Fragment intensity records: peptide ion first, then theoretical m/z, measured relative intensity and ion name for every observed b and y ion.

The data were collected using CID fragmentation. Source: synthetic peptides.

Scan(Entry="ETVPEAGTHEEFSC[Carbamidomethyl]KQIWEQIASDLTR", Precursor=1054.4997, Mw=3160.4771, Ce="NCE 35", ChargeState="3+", data={389.251: (66, "y3+"), 504.278: (33, "y4+"), 591.310: (98, "y5+"), 662.347: (147, "y6+"), 775.431: (82, "y7+"), 794.428: (49, "y13++"), 851.872: (33, "b15++"), 874.443: (33, "y14++"), 903.489: (131, "y8+"), 915.902: (33, "b16++"), 917.959: (33, "y15++"), 922.427: (16, "b9+"), 972.444: (115, "b17++"), 991.494: (82, "y16++"), 1032.532: (213, "y9+"), 1120.536: (82, "y18++"), 1130.005: (33, "b19++"), 1180.512: (49, "b11+"), 1189.066: (49, "y19++"), 1194.034: (16, "b20++"), 1218.611: (311, "y10+"), 1239.589: (49, "y20++"), 1250.576: (98, "b21++"), 1268.100: (229, "y21++"), 1286.095: (66, "b22++"), 1303.619: (164, "y22++"), 1327.580: (33, "b12+"), 1329.611: (16, "b23++"), 1331.695: (115, "y11+"), 1368.140: (66, "y23++"), 1387.124: (82, "b24++"), 1414.612: (33, "b13+"), 1416.667: (999, "y24++"), 1443.666: (33, "b25++"), 1459.754: (66, "y12+"), 1466.201: (16, "y25++"), 1574.643: (16, "b14+")})

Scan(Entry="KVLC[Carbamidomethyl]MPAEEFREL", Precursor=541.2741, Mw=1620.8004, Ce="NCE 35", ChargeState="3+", data={228.171: (30, "b2+"), 261.145: (30, "y2+"), 282.661: (30, "y4++"), 316.667: (20, "b5++"), 341.255: (150, "b3+"), 347.182: (110, "y5++"), 365.193: (180, "b6++"), 400.712: (320, "b7++"), 411.703: (280, "y6++"), 417.246: (270, "y3+"), 465.233: (779, "b8++"), 495.748: (989, "y8++"), 501.285: (300, "b4+"), 529.754: (539, "b9++"), 561.268: (220, "y9++"), 564.314: (949, "y4+"), 603.288: (250, "b10++"), 632.326: (919, "b5+"), 641.284: (140, "y10++"), 681.339: (360, "b11++"), 693.357: (859, "y5+"), 697.826: (70, "y11++"), 729.379: (10, "b6+"), 745.860: (999, "b12++"), 747.360: (240, "y12++"), 800.416: (420, "b7+"), 822.399: (539, "y6+"), 893.436: (90, "y7+"), 929.458: (180, "b8+"), 990.489: (80, "y8+"), 1058.501: (30, "b9+")})

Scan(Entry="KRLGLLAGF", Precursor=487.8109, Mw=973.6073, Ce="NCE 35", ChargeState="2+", data={166.086: (753, "y1+"), 223.108: (420, "y2+"), 228.158: (14, "b4++"), 285.203: (492, "b2+"), 294.145: (174, "y3+"), 341.242: (232, "b6++"), 376.761: (594, "b7++"), 398.287: (87, "b3+"), 405.271: (999, "b8++"), 407.229: (130, "y4+"), 423.763: (72, "y8++"), 455.309: (130, "b4+"), 520.313: (29, "y5+"), 568.393: (304, "b5+"), 577.334: (29, "y6+"), 681.477: (825, "b6+"), 690.419: (680, "y7+"), 752.514: (608, "b7+"), 809.536: (709, "b8+"), 846.520: (130, "y8+")})

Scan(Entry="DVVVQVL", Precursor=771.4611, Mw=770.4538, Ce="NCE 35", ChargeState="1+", data={314.171: (70, "b3+"), 359.229: (50, "y3+"), 413.239: (110, "b4+"), 458.297: (50, "y4+"), 541.298: (160, "b5+"), 557.366: (20, "y5+"), 640.366: (999, "b6+")})

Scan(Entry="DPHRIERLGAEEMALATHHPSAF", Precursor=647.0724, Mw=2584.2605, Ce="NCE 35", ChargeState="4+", data={421.208: (50, "y4+"), 434.209: (10, "y8++"), 490.751: (20, "y9++"), 512.253: (20, "b13+++"), 535.932: (30, "b14+++"), 558.267: (10, "y5+"), 573.312: (120, "b10++"), 591.790: (20, "y11++"), 597.305: (20, "b16+++"), 619.331: (999, "b5+"), 630.988: (20, "b17+++"), 676.674: (20, "b18+++"), 695.326: (30, "y6+"), 702.355: (80, "b12++"), 722.360: (60, "b19+++"), 746.048: (90, "y20+++"), 754.711: (10, "b20+++"), 767.875: (80, "b13++"), 796.374: (110, "y7+"), 803.394: (220, "b14++"), 807.401: (60, "b22+++"), 859.936: (80, "b15++"), 867.411: (50, "y8+"), 895.454: (30, "b16++"), 945.978: (20, "b17++"), 980.495: (10, "y9+"), 1014.508: (80, "b18++")})

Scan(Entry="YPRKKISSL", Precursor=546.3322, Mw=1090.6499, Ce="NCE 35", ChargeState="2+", data={219.134: (110, "y2+"), 261.123: (10, "b2+"), 306.166: (60, "y3+"), 337.211: (50, "b5++"), 393.753: (190, "b6++"), 416.274: (60, "y7++"), 417.224: (80, "b3+"), 419.250: (90, "y4+"), 437.269: (549, "b7++"), 464.801: (260, "y8++"), 480.785: (999, "b8++"), 673.414: (280, "b5+"), 675.440: (100, "y6+"), 786.498: (440, "b6+"), 831.541: (30, "y7+"), 873.531: (50, "b7+"), 928.594: (20, "y8+")})

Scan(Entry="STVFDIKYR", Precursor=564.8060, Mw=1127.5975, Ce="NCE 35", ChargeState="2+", data={175.119: (62, "y1+"), 189.087: (37, "b2+"), 288.155: (75, "b3+"), 290.184: (37, "y4++"), 338.182: (200, "y2+"), 347.698: (50, "y5++"), 421.232: (500, "y6++"), 435.224: (50, "b4+"), 466.277: (262, "y3+"), 470.766: (999, "y7++"), 477.750: (37, "b8++"), 521.290: (125, "y8++"), 550.251: (137, "b5+"), 579.361: (412, "y4+"), 663.335: (37, "b6+"), 694.388: (637, "y5+"), 791.430: (12, "b7+"), 841.457: (874, "y6+"), 940.525: (275, "y7+"), 954.493: (62, "b8+")})

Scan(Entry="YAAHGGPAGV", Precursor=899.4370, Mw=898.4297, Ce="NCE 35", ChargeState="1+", data={306.145: (20, "b3+"), 343.198: (50, "y4+"), 400.219: (110, "y5+"), 443.204: (400, "b4+"), 457.241: (110, "y6+"), 500.225: (569, "b5+"), 557.247: (619, "b6+"), 594.299: (999, "y7+"), 654.299: (100, "b7+"), 665.337: (529, "y8+"), 725.337: (789, "b8+"), 736.374: (60, "y9+"), 782.358: (879, "b9+")})

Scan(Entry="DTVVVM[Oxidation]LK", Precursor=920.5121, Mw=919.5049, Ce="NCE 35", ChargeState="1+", data={316.150: (180, "b3+"), 407.232: (629, "y3+"), 415.219: (370, "b4+"), 506.301: (679, "y4+"), 514.287: (280, "b5+"), 605.369: (350, "y5+"), 661.323: (569, "b6+"), 704.438: (230, "y6+"), 774.407: (539, "b7+"), 805.485: (999, "y7+")})